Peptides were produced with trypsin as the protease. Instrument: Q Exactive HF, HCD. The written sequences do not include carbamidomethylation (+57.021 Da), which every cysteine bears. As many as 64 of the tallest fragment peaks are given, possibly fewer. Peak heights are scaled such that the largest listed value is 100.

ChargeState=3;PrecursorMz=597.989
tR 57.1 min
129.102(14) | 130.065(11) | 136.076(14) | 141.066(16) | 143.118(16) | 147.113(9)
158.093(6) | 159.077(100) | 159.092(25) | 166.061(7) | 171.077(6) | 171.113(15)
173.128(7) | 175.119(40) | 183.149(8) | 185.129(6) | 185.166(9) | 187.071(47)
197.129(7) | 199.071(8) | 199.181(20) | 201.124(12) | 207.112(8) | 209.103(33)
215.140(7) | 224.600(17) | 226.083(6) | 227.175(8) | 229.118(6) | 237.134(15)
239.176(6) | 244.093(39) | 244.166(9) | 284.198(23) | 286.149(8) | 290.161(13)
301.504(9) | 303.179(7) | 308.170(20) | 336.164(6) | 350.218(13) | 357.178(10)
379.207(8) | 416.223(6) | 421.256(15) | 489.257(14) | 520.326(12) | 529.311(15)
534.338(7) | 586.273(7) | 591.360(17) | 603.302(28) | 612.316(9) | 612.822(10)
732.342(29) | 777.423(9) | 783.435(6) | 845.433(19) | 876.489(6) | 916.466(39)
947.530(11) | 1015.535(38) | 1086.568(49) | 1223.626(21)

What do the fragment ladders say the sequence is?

Neutral mass 1790.945 Da (precursor m/z 597.989, 3+).

The y ions, taken from the C-terminus, build up from water plus a proton (19.018):
y1 175.119: +156.101 = R
y2 303.179: +128.060 = Q
y3 489.257: +186.078 = W
y4 603.302: +114.045 = N
y5 732.342: +129.040 = E
y6 845.433: +113.091 = L/I
y7 916.466: +71.033 = A
y8 1015.535: +99.069 = V
y9 1086.568: +71.033 = A
y10 1223.626: +137.058 = H
What is left from the last y ion to MH+: 568.33 = a gap, not read here

b series, read from the N-terminus, beginning at a proton (1.007):
b(n) 187.071: +186.064 = a gap that may be W, or A + D, or E + G (this step gives no order)
b(n) 244.093: +57.022 = G
b(n) 357.178: +113.085 = L/I
b(n) 777.423: +420.245 = a gap, not read here
b(n) 876.489: +99.066 = V
b(n) 947.530: +71.041 = A

Joining the ladders at b 357.178 and y 1223.626: 212.16 = a gap that may be L/I + V (this step gives no order)

Putting the steps together: <gap 186.064>GL<gap 212.16>HAVALENWQR. This is not a full sequence. L = Leu or Ile.

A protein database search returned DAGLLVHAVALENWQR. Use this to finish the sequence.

186.064: DA, 186.064 by calculation
212.16: LV, 212.152 by calculation
The peptide's calculated mass is 1790.943 Da.

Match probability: 99%
Identified fragments: {"internal GL-CO": 143.118, "y1-NH3+": 158.093, "a2+": 159.077, "immonium W": 159.092, "internal GL": 171.113, "y1+": 175.119, "internal AL": 185.129, "b2+": 187.071, "internal LL-CO": 199.181, "internal HA": 209.103, "b3-H2O+": 226.083, "internal LL": 227.175, "internal VH": 237.134, "b3+": 244.093, "internal GLL": 284.198, "y2-NH3+": 286.149, "y2+": 303.179, "internal VHA": 308.170, "internal LVH": 350.218, "b4+": 357.178, "internal HAVA": 379.207, "internal LVHA": 421.256, "y3+": 489.257, "y4-NH3+": 586.273, "y4+": 603.302, "y10++": 612.316, "y10++ M+1": 612.822, "y5+": 732.342, "b8+": 777.423, "y6+": 845.433, "b9+": 876.489, "y7+": 916.466, "b10+": 947.530, "y8+": 1015.535, "y9+": 1086.568, "y10+": 1223.626}